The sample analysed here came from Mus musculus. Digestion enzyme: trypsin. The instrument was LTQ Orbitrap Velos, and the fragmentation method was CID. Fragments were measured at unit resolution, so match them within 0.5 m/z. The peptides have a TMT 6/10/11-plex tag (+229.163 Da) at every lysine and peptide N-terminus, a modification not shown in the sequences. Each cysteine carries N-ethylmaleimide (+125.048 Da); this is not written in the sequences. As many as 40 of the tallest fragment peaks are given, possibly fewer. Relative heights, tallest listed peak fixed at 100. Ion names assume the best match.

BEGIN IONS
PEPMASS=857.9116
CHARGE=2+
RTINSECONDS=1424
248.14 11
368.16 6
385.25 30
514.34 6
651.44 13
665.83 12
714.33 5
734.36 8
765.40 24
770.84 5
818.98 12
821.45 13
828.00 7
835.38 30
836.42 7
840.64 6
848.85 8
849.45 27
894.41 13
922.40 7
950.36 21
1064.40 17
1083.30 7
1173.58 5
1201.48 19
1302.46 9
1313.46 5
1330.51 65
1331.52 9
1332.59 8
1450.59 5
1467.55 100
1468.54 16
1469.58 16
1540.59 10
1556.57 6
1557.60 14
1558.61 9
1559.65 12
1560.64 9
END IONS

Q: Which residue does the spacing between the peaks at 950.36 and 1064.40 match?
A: The residue matching the gap of 114.04 is asparagine (N), residue mass 114.04.

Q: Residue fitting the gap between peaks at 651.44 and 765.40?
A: The gap comes to 113.96. The residue that fits is asparagine (N), residue mass 114.04.

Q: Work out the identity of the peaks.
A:
385.25  y3 +PLR
514.34  y4 +E
651.44  y5 +H
765.40  y6 +N
894.41  y7 +E
821.45  b4
950.36  b5 +E
1064.40  b6 +N
1201.48  b7 +H
1330.51  b8 +E
665.83  b8^2
714.33  b9^2 +P
1540.59  b10 +L
770.84  b10^2
368.16  y3-NH3
1313.46  b8-NH3
922.40  a5
1173.58  a7
1302.46  a8
848.85  parent-H2O^2
1331.52  b8 iso1

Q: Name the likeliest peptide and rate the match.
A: CFSEENHEPLR [firm, 99%]

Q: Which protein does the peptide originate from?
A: Vacuolar protein sorting-associated protein 35 (Vps35, Q9EQH3), residues 640 to 650.